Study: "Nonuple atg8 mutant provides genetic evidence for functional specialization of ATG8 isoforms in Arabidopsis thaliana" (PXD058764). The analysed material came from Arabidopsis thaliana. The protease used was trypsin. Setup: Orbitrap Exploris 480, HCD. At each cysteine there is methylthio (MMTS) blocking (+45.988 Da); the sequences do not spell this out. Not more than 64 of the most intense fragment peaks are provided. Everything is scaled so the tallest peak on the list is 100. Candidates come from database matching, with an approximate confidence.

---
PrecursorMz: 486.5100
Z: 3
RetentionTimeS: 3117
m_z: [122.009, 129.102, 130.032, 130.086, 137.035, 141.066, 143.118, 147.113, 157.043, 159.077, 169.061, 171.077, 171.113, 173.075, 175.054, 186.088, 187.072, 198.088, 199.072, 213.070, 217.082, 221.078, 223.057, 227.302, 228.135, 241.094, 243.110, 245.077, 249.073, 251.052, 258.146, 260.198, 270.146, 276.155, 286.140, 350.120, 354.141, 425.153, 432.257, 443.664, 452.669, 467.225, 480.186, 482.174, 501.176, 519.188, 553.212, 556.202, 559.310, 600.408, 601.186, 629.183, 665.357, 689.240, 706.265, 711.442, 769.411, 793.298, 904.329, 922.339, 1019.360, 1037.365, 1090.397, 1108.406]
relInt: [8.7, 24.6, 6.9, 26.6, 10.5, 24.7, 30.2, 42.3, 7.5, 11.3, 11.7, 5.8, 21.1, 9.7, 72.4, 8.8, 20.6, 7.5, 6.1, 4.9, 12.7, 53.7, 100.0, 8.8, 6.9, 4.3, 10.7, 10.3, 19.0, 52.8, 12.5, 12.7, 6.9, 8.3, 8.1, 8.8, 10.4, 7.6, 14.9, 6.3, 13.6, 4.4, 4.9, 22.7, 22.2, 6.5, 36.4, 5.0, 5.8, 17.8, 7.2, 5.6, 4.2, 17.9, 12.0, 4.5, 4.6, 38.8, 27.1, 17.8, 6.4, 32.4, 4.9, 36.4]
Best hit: TCVADESH(+15.99)AGCEK
How sure: good
Mods: oxidation on H8
Matched intensity: 69%
Bond coverage: 11 of 12
Species: Bos taurus
Order taken from the database: T1-C2
Ion assignments:
a2: 223.06
int CV-CO: 221.08
b2: 251.05
y1: 147.11
y7: 793.30
y5: 553.21
y10: 1108.41
y9: 1037.37
int VA-CO: 143.12
y8-H2O: 904.33
y1-NH3: 130.09
y1-H2O: 129.10
y4: 482.17
int VA: 171.11
int AD: 187.07
int CV: 249.07
y6-NH3: 689.24
y8: 922.34
y8-H2O(2+): 452.67
int ES: 217.08
y2-H2O: 258.15
y6: 706.27
int AD-CO: 159.08
int DE: 245.08
b3: 350.12
y2: 276.16
int VAD: 286.14
y3: 425.15
y9(2+): 519.19
y9-H2O: 1019.36
int ES-H2O: 199.07
y10-H2O: 1090.40
int SH(+15.99): 241.09